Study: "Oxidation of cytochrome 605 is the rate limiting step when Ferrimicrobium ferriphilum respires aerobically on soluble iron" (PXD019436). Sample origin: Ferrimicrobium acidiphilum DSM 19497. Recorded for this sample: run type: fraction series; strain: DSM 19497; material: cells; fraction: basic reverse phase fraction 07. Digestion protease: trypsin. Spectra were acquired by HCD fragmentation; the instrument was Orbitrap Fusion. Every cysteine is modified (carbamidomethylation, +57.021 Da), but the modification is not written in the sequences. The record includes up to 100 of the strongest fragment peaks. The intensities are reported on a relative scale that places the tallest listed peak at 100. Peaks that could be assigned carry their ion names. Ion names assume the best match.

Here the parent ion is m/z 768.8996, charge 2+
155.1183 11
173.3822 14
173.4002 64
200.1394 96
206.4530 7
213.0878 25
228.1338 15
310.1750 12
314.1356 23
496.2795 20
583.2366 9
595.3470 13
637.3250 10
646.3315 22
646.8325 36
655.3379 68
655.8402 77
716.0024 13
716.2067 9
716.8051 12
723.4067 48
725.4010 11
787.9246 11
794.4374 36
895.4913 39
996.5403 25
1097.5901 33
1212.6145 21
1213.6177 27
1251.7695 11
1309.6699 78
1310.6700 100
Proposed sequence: unidentified